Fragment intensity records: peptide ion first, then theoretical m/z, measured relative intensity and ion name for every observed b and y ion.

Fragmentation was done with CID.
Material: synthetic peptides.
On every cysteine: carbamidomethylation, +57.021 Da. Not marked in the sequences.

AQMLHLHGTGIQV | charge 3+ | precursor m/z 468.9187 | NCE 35
200.1030 28 b2
246.1448 63 y2
291.1469 11 b5++
331.1435 6 b3
347.6889 9 b6++
356.1928 25 y7++
359.2289 5 y3
416.2184 21 b7++
416.2504 21 y4
444.2275 22 b4
444.7291 22 b8++
481.2643 3 y9++
495.2529 20 b9++
523.7637 100 b10++
537.8063 34 y10++
574.3195 6 y6
603.3266 97 y11++
644.3350 41 b12++
667.3559 5 y12++
694.3705 8 b6
711.3784 33 y7
824.4625 16 y8
831.4294 4 b7
888.4509 1 b8
961.5214 1 y9
989.4985 1 b9
1046.5200 1 b10
1159.6041 2 b11

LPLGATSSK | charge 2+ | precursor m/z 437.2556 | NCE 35
147.1128 1 y1
211.1441 12 b2
234.1448 1 y2
247.1345 1 y5++
321.1768 1 y3
324.2282 5 b3
332.1872 5 y7++
380.7136 100 y8++
381.2496 100 b4
422.2245 3 y4
452.2867 1 b5
493.2617 4 y5
550.2831 23 y6
553.3344 1 b6
640.3665 1 b7
663.3672 33 y7
727.3985 1 b8
760.4199 14 y8

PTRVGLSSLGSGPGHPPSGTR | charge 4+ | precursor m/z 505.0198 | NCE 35
167.0977 1 y3++
175.1190 1 y1
178.1080 1 b3++
199.1077 1 b2
251.1330 1 y7+++
256.1530 1 b5++
259.1401 1 y5++
270.1402 1 y8+++
276.1666 1 y2
302.4911 2 y9+++
307.6665 9 y6++
312.6950 1 b6++
321.4983 1 y10+++
333.1881 1 y3
350.5089 2 y11+++
355.2088 1 b3
356.2110 5 b7++
369.5161 1 y12+++
376.1959 2 y7++
399.7271 6 b8++
404.7067 1 y8++
407.2108 4 y13+++
420.2201 1 y4
436.2215 2 y14+++
453.2330 15 y9++
454.2773 2 b4
456.2691 17 b9++
465.2321 1 y15+++
468.5845 4 b15+++
481.7438 16 y10++
484.7798 8 b10++
511.2987 1 b5
517.2729 2 y5
525.2598 14 y11++
528.2958 3 b11++
553.7705 100 y12++
554.9568 11 y18+++
556.8066 3 b12++
581.3042 1 b19+++
605.3329 1 b13++
610.3126 8 y13++
614.3256 11 y6
624.3828 4 b6
640.6730 3 y20+++
653.8286 5 y14++
697.3445 2 y15++
702.3731 7 b15++
711.4148 3 b7
751.3846 1 y7
782.3973 1 y17++
798.4468 7 b8
799.4259 3 b17++
808.4060 1 y8
831.9315 1 y18++
871.4526 1 b19++
905.4588 1 y9
911.5309 2 b9
968.5524 1 b10
1049.5123 1 y11
1106.5337 1 y12
1112.6058 1 b12

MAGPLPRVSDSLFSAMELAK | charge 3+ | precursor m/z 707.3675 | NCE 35
203.0849 1 b2
218.1499 1 y2
260.1064 2 b3
296.1622 1 y5++
331.2340 3 y3
357.1591 1 b4
362.2021 1 b7++
375.1967 1 y7++
411.7364 1 b8++
448.7310 17 y8++
455.2524 2 b9++
460.2766 7 y4
470.2432 4 b5
505.2730 1 y9++
512.7659 4 b10++
548.7890 2 y10++
556.2819 9 b11++
591.3171 18 y5
606.3025 2 y11++
612.8239 55 b12++
662.3542 26 y6
686.3581 47 b13++
699.3527 1 y13++
723.3970 1 b7
729.8741 15 b14++
749.3862 54 y7
765.3927 11 b15++
777.4033 1 y14++
822.4655 5 b8
825.9296 18 y15++
830.9129 5 b16++
882.4717 3 y16++
895.4342 3 b17++
896.4546 73 y8
909.4975 3 b9
930.9980 31 y17++
951.9763 14 b18++
959.5088 100 y18++
987.4948 16 b19++
995.0273 31 y19++
1009.5387 4 y9
1024.5244 2 b10
1096.5707 2 y10
1111.5564 6 b11
1211.5977 1 y11
1224.6405 11 b12
1298.6296 1 y12
1371.7090 1 b13
1529.7781 1 b15